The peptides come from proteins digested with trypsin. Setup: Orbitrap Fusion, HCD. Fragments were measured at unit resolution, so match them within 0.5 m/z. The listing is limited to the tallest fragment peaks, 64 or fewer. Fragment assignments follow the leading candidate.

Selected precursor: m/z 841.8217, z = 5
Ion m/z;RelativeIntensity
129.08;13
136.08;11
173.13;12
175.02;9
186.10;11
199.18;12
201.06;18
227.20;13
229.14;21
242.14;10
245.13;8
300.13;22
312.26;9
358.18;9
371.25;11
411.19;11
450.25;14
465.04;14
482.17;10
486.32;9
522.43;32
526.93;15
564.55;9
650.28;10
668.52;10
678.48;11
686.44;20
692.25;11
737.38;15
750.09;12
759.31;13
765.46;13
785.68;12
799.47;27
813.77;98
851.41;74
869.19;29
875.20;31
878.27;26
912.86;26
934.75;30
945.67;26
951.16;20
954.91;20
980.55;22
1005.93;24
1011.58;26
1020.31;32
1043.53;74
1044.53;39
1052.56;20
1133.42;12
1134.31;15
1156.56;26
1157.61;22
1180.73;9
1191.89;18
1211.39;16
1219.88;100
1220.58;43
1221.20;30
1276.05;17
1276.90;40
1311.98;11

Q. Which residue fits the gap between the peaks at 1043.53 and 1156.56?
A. Subtraction gives 113.03, which matches the residue mass of leucine or isoleucine (L/I) (113.08).

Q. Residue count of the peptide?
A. 37 residues.

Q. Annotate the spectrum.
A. y(21)^2 1219.88 | y(21)^3 or y(13)^2 813.77 | y(22)^3 851.41 | b(9) 1043.53 | b(9) M+1 1044.53 | b(9)^2 522.43 | y(23)^3 875.20 | b(7) 799.47 | b(17)^2 or y(24)^3 912.86 | b(10) 1156.56 | b(10) M+1 1157.61 | y(25)^3 951.16 | y(8) 1052.56 | b(6) 686.44 | b(2) 201.06 | y(22)^2 1276.05 | y(8)^2 526.93 | y(3) 450.25 | b(8)^2 465.04 | a(2) 173.13 | y(23)^2 1311.98 | b(12)^2 678.48 | y(1) 175.02 | y(9) 1180.73 | b(4) 486.32

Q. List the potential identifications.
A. EARESLLEDIQANNALGDEVEAIVKDVCKPNEFDKFR
Reliability: 0.99
Not ruled out: -

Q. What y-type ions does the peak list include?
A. y1, y3, y8, y9, y21, y22, y23 and y25.

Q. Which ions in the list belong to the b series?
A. b2, b4, b6, b7, b8, b9, b10 and b12.

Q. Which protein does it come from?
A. Protein Shroom2 (Shroom2, A2ALU4), residues 1318 to 1354.

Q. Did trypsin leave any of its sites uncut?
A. It contains 3, located after R3, K25 and K35.